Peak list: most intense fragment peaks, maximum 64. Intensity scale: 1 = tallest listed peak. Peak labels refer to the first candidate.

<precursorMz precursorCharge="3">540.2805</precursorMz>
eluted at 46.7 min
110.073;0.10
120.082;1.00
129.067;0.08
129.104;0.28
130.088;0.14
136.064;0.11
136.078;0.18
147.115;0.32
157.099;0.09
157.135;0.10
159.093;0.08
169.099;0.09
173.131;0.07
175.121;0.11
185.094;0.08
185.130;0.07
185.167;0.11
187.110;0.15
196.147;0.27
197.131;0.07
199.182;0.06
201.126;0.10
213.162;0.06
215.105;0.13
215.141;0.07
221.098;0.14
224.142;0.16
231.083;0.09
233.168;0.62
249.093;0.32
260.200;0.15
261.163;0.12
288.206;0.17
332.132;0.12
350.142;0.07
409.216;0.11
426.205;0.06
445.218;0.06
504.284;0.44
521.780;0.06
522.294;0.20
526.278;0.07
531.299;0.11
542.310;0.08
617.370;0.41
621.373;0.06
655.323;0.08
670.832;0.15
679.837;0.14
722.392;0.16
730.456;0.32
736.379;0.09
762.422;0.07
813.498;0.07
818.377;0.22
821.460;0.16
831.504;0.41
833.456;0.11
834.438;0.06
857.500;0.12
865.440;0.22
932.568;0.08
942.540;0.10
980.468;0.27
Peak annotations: 120.082 = immonium F, 233.168 = a2, 147.115 = y1, 129.104 = y1-18, 670.832 = y11-18(2+), 260.200 = y2, 130.088 = y1-17, 679.837 = y11(2+), 261.163 = b2, 833.456 = y7, 110.073 = immonium H, 736.379 = y12(2+), 159.093 = immonium W, 762.422 = y6
Matches:
  FIEQMHAWQSTLK, high
Modifications: none
Molecular formula: C74H111N19O20S
Monoisotopic mass: 1617.7973 Da
Share of listed intensity explained: 32%
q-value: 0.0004
Likely co-fragmented peptide: M[Oxidation]TTLISELR/2 at m/z 540.30, with 175.121 = y1, 249.093 = b2, 288.206 = y2, 350.142 = b3, 504.284 = y4, 617.370 = y5, 730.456 = y6, 831.504 = y7

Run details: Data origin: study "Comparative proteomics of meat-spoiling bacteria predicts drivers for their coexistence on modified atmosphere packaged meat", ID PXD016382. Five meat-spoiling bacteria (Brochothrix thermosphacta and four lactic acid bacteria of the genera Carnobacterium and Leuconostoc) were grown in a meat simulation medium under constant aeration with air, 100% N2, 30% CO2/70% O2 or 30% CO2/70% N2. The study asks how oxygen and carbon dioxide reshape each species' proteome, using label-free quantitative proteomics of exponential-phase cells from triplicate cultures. The protein sample was treated with trypsin for digestion. Instrument used: Q Exactive HF-X. Fragmentation used: HCD.